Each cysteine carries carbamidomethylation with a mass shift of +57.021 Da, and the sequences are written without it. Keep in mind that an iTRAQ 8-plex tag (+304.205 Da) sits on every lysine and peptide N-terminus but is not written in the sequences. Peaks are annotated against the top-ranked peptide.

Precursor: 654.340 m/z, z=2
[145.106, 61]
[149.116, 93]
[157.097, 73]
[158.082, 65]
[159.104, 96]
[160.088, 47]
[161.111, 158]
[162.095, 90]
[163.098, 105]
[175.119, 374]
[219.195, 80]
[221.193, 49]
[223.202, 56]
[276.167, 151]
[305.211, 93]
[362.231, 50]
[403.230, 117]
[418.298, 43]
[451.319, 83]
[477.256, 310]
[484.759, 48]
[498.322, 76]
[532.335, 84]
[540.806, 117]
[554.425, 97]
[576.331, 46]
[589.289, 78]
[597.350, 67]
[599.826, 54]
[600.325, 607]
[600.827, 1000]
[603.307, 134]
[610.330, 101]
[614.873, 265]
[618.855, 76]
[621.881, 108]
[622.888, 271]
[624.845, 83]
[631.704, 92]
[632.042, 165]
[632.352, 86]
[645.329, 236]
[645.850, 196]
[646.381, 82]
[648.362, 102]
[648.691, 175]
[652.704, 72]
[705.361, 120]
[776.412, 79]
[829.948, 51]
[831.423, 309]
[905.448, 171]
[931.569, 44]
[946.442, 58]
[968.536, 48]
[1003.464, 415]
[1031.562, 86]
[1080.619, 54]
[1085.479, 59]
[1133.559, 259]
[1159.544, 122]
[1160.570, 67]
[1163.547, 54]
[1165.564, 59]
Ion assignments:
mz,ion
175.119,y1
403.230,y3
603.307,y5
831.423,y7
946.442,y8
362.231,b1
477.256,b2
576.331,b3
705.361,b4
776.412,b5
905.448,b6
1133.559,b8
645.329,parent-H2O^2
305.211,cleaved tag
Putative peptide: GDVEAELDR (prob. 99%)
Modified residues: only the fixed ones
Formula: C47[13C]7H90N15[15N]O21
Calculated monoisotopic mass: 1306.6672 Da
Backbone bonds with an ion: 7 of 8
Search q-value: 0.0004
Observed mass: 1306.665 Da

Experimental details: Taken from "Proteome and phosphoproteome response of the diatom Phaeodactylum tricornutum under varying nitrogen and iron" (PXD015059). The biological material was derived from Phaeodactylum tricornutum. Sample conditions: material: cells. Protease for the digest: trypsin. Instrument | LTQ Orbitrap Velos.